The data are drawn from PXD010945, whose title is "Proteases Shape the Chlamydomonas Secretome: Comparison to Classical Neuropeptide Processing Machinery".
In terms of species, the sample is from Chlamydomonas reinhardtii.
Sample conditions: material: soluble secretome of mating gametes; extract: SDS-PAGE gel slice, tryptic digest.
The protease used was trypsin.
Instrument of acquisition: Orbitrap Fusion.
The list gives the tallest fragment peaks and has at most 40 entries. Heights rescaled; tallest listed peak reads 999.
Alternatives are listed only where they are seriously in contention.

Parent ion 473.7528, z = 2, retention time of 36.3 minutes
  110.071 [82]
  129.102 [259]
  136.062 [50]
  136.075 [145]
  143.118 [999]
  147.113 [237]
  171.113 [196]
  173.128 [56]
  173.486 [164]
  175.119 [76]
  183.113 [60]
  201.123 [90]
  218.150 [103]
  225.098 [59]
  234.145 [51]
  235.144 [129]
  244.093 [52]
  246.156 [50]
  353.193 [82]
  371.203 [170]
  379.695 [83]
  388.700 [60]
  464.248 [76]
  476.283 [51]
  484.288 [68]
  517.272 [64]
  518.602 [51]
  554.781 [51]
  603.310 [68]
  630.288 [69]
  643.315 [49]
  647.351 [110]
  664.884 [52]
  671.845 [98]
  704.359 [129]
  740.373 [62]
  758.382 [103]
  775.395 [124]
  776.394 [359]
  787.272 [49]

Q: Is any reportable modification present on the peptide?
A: No reportable modification.

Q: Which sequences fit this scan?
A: GIEYLHSK
Match confidence: 0.99

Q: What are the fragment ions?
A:
- 110.07: immonium H
- 129.10: y1-18
- 136.08: immonium Y
- 143.12: a2
- 147.11: y1
- 171.11: b2
- 225.10: internal HS
- 234.15: y2
- 353.19: y3-18
- 371.20: y3
- 379.70: y6-18(2+)
- 388.70: y6(2+)
- 484.29: y4
- 647.35: y5
- 758.38: y6-18
- 776.39: y6

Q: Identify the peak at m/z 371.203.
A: m/z 371.203: y3, the last 3 residues (HSK), charge 1+.

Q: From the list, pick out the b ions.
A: b2.